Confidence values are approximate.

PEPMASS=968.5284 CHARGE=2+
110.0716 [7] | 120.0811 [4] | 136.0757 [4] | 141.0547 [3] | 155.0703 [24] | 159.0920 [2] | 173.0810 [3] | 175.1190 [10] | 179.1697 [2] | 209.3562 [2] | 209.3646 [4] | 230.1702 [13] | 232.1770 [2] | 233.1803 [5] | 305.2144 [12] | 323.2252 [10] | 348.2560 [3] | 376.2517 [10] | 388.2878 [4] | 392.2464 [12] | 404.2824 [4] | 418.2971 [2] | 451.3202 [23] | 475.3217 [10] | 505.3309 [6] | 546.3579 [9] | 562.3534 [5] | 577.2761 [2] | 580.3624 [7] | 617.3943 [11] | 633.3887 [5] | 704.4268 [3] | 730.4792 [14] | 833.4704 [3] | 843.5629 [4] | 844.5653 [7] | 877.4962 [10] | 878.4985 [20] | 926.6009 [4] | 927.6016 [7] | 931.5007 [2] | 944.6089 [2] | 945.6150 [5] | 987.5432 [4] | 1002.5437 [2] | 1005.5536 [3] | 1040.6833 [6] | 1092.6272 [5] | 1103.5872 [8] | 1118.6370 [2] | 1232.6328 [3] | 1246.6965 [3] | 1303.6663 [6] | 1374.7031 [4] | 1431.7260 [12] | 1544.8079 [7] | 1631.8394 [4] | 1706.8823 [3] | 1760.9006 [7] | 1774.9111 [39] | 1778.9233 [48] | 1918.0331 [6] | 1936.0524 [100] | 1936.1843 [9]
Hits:
  [+304.2071]-SIGAAETALQILC[+57.0215]ER (confident)
Calculated monoisotopic mass: 1935.0420 Da; Cleavages seen: 12 of 14; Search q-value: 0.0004; Source protein: Acyl-CoA dehydrogenase family member 11 (ACAD11, A0A9F2KTS9); Protein positions: 640-654; Organism: Python bivittatus; Precursor neutral mass: 1935.042 Da; Order not shown by the fragments: L12-E14
Assigned peaks: 175.1190 y1+ | 577.2761 y4+ | 931.5007 y7+ | 1002.5437 y8+ | 1103.5872 y9+ | 1232.6328 y10+ | 1303.6663 y11+ | 1374.7031 y12+ | 1431.7260 y13+ | 1544.8079 y14+ | 392.2464 b1+ | 505.3309 b2+ | 562.3534 b3+ | 633.3887 b4+ | 704.4268 b5+ | 833.4704 b6+ | 1005.5536 b8+ | 1118.6370 b9+ | 1246.6965 b10+ | 987.5432 b8-H2O+ | 1936.0524 precursor+ | 305.2144 intact tag

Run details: Sample species: Python bivittatus. Conditions of this sample: material: heart ventricle tissue; mixed: pooled feeding timepoints (TMT multiplex). Cleavage enzyme: trypsin. Recorded on Q Exactive HF-X. Charge deconvolution was applied to those fragments whose charge was readable.